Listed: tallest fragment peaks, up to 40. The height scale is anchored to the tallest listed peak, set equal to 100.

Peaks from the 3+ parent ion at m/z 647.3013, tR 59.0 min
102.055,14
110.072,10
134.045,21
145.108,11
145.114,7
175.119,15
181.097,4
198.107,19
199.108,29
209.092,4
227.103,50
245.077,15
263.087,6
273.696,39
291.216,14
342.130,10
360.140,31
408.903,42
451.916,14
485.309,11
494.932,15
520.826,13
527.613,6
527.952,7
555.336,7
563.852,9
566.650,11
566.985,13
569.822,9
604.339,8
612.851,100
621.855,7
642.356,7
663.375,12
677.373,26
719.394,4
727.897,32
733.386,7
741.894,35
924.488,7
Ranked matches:
- [+144.1021]-RPGLEK[+144.1021]AS[+79.9663]DEEPED - 0.99
Elemental formula: C72[13C]6H127N20[15N]2O33P
Calculated monoisotopic mass: 1938.8816 Da
Error: +0.3 ppm
Explained intensity: 43%
Bond coverage: 5 of 13
Protein: DIS3-like exonuclease 2 (Dis3l2, Q8CI75)
Position in protein: 857-870
Taxon: Mus musculus
Precursor neutral mass: 1938.882 Da
Stretches of unproven order: R1-K6, S8-E11
Annotated peaks: imm. E (102.055) | y1 (134.045) | tag ion (145.108) | y2-H2O (245.077) | y2 (263.087) | y3-H2O (342.130) | y3 (360.140) | b6(2+) (485.309) | b7(2+) (520.826) | b8-H3PO4(2+) (555.336) | b9-H3PO4(2+) (612.851) | b10-H3PO4(2+) (677.373) | b11-H3PO4(2+) (741.894)

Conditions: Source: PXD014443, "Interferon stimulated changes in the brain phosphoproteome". Sample species: Mus musculus. Experimental condition: material: primary astrocytes; extract: singly phosphorylated peptides; fraction: 2. The digest was prepared with trypsin. Acquisition instrument: Q Exactive.